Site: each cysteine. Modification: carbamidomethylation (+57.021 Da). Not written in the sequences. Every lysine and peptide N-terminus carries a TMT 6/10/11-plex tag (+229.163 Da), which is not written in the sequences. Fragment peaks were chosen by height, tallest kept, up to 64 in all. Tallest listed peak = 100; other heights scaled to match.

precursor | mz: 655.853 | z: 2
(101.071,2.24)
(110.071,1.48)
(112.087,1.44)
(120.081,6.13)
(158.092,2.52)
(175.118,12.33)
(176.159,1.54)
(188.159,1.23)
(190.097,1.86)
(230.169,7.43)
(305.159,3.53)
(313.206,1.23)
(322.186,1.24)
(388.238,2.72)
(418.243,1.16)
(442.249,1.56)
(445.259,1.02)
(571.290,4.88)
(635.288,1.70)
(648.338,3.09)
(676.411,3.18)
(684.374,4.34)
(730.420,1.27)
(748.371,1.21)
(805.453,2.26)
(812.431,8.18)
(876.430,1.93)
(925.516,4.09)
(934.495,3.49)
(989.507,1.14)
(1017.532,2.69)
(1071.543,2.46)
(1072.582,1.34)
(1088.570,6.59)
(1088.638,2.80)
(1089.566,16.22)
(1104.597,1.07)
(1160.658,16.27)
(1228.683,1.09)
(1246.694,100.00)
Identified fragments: 101.07 is imm. Q | 112.09 is imm. R-NH3 | 120.08 is imm. F | 158.09 is y(1)-NH3 | 175.12 is y(1) | 230.17 is tag ion | 305.16 is y(2)-NH3 | 322.19 is y(2) | 418.24 is y(3)-NH3 | 442.25 is b(2)-CH4SO | 571.29 is b(3)-CH4SO | 635.29 is b(3) | 676.41 is y(5) | 684.37 is b(4)-CH4SO | 748.37 is b(4) | 805.45 is y(6) | 812.43 is b(5)-CH4SO | 876.43 is b(5) | 925.52 is b(6)-CH4SO | 934.50 is y(7) | 989.51 is b(6) | 1072.58 is b(7)-CH4SO
Peptide candidates:
- M[Oxidation]EELQLFR (very high, 99%)
Formula: C55[13C]4H96N13[15N]O17S; Calculated mass: 1309.6903 Da; Intensity explained: 32%; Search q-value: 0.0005; Organism: Nematostella vectensis; Observed mass: 1309.691 Da; Order not shown by the fragments: none

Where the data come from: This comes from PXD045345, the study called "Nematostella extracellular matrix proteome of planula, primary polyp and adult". The biological material was derived from Nematostella vectensis. The sample: material: decellularized mesoglea (extracellular matrix). The digesting enzyme was trypsin. The instrument was Q Exactive.